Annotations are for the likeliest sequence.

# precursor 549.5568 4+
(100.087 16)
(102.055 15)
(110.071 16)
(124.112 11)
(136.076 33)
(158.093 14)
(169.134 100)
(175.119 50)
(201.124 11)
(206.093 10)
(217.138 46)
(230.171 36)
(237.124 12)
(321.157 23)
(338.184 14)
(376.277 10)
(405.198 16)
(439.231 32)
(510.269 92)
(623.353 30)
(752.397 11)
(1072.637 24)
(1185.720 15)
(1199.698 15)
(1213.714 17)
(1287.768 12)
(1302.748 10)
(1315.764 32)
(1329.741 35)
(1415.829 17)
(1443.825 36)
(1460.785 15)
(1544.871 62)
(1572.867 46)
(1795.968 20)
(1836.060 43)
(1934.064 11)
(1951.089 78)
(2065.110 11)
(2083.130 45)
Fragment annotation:
ion	m/z
imm(E)	102.055
imm(Y)	136.076
y1-NH3	158.093
y1	175.119
a2	217.138
tag ion	230.171
y2-NH3	321.157
y2	338.184
y3	439.231
y4	510.269
y5	623.353
y6	752.397
a9	1287.768
b9	1315.764
a10	1415.829
b10	1443.825
a11	1544.871
b11	1572.867
y13	1836.060
y14-NH3	1934.064
y14	1951.089
y15-NH3	2065.110
Proposed peptide: LMDIK(+229.16)SRLEQEIATYR
Estimated confidence: 99%
Mods: a TMT 6/10/11-plex tag on K5
Calculated mass: 2194.1983 Da
Precursor error: -0.1 ppm
Bond coverage: 9 of 15
Organism: Homo sapiens
Neutral mass: 2194.198 Da

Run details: The sample was prepared from Homo sapiens. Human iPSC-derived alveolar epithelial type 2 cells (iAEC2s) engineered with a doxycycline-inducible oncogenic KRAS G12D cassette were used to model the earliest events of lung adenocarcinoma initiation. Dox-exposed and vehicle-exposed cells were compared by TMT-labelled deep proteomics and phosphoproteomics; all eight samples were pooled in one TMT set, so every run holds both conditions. Sample details: strain: iPSC line with NKX2-1 GFP and SFTPC tdTomato reporters; material: iPSC-derived alveolar epithelial type 2 cells; genotype: doxycycline-inducible KRAS G12D in AAVS1; extract: whole proteome; tmt mix: doxycycline vs vehicle. Protein cleavage by trypsin. MS instrument: Q Exactive HF-X. These are deconvoluted peaks, so an ion of higher charge, the precursor included, can appear at its 1+ m/z.